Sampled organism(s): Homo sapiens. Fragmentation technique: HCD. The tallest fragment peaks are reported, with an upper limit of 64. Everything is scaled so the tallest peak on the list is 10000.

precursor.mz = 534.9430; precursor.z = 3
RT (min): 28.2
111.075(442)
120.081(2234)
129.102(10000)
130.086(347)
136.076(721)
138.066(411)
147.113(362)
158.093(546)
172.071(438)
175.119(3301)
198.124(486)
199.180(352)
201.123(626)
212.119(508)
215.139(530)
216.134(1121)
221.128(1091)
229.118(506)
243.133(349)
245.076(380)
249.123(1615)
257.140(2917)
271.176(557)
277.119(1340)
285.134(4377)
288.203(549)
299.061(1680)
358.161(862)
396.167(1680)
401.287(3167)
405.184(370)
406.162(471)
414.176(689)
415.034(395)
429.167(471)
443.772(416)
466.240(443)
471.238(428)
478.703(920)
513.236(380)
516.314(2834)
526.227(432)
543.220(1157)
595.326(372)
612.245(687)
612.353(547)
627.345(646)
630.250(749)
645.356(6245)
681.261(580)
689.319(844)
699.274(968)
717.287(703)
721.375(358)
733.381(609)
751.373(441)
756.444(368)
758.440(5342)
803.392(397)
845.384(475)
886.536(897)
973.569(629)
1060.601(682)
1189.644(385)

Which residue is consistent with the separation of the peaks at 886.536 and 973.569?
Spacing 87.033 -> serine (S), residue mass 87.032.

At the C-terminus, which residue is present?
R, arginine.

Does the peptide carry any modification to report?
None to report.

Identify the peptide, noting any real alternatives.
1. HFEESSKLEDLLR: confident, 99%

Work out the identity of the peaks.
645.356 is y5 | 758.440 is y6 | 285.134 is b2 | 175.119 is y1 | 401.287 is y3 | 257.140 is a2 | 516.314 is y4 | 120.081 is imm. F | 396.167 is b3-H2O | 249.123 is FE-CO internal | 277.119 is FE internal | 543.220 is b4 | 216.134 is SK internal | 699.274 is b6-H2O | 886.536 is y7 | 358.161 is LED internal | 630.250 is b5 | 717.287 is b6 | 414.176 is b3 | 612.245 is b5-H2O | 1060.601 is y9 | 627.345 is y5-H2O | 973.569 is y8 | 201.123 is DL-CO internal | 733.381 is y12^2+ | 271.176 is y2-NH3 | 288.203 is y2 | 158.093 is y1-NH3 | 215.139 is LE-CO internal | 229.118 is DL internal | 198.124 is SK-H2O internal | 845.384 is b7 | 406.162 is FEE internal | 443.772 is y7^2+ | 1189.644 is y10 | 245.076 is ED internal | 595.326 is y10^2+ | 243.133 is LE internal

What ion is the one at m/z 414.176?
The ion b3 gives the peak at m/z 414.176; it corresponds to the first 3 residues (HFE), charge 1+.